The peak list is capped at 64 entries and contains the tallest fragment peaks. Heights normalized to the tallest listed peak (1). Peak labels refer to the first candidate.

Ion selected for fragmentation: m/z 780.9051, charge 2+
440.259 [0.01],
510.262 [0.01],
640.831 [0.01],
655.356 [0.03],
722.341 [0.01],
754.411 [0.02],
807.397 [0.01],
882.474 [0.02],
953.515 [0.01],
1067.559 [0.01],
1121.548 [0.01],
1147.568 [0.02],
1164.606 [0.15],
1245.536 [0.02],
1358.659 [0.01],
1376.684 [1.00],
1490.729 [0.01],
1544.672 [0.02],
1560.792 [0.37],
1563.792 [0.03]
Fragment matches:
440.259	y4
655.356	y6 +SQ
754.411	y7 +V
882.474	y8 +Q
953.515	y9 +A
1067.559	y10 +N
1164.606	y11 +P
1376.684	y13 +PD
807.397	b8
1121.548	b11 +VSQ
1147.568	y11-17
1358.659	y13-18
510.262	internal-PNAQV
Potential peptides: {"AIPDPNAQVSQPAPR": 0.99}
PTMs: none
Elemental formula: C67H109N21O22
Calculated monoisotopic mass: 1559.8056 Da
Precursor mass error: -6.4 ppm
Matched intensity: 74%
Bond coverage: 8 of 14
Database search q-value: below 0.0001
Taxon: Periconia digitata
Neutral mass: 1559.796 Da
Order not fixed by the main ion series: A1-I2, P3-D4, S10-Q11, P12-R15

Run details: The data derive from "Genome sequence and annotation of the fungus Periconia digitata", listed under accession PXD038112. Sampled organism(s): Periconia digitata. The sample: strain: Y3 (CNCM I-4278); material: mycelium. The protease here was trypsin. Instrument used: timsTOF Pro.